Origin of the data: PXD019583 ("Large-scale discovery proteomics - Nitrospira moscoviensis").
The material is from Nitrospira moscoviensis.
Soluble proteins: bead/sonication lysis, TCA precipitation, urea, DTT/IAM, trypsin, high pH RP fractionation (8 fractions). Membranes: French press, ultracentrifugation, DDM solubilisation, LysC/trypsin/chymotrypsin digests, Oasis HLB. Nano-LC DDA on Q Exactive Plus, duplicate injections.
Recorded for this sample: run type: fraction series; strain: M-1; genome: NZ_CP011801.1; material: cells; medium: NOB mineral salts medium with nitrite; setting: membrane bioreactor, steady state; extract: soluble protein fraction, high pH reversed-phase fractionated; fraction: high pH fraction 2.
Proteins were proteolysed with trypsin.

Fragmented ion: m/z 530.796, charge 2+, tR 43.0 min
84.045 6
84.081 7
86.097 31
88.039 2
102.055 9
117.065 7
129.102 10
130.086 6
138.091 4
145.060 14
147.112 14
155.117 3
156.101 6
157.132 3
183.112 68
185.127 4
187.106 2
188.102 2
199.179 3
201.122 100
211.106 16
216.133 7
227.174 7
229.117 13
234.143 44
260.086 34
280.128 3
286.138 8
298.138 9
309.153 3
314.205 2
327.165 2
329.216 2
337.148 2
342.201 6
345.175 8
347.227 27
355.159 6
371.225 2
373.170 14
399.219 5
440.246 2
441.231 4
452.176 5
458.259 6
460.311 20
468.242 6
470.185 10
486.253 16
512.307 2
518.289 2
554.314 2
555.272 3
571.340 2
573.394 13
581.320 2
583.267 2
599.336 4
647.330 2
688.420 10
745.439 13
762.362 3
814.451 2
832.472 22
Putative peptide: EVSGDILLSK, probability 99%
PTMs: none; Calculated monoisotopic mass: 1059.5812 Da; Share of listed intensity explained: 75%; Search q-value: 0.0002; Order not shown by the fragments: E1-V2
Matched peaks: immonium E-18 at 84.05; immonium K-17 at 84.08; immonium L/I at 86.10; immonium D at 88.04; a1 at 102.06; internal SG-28 at 117.07; y1-18 at 129.10; y1-17 at 130.09; internal SG at 145.06; y1 at 147.11; internal VS at 187.11; internal IL-28 at 199.18; a2 at 201.12; b2-18 at 211.11; y2-18 at 216.13; internal IL at 227.17; b2 at 229.12; y2 at 234.14; internal SGD at 260.09; internal GDI at 286.14; b3-18 at 298.14; internal LLS at 314.21; y3-18 at 329.22; internal DIL at 342.20; a4 at 345.18; y3 at 347.23; b4-18 at 355.16; b4 at 373.17; internal GDIL at 399.22; y4 at 460.31; b5-18 at 470.19; y5 at 573.39; b6-18 at 583.27; y6 at 688.42; y7 at 745.44; y8 at 832.47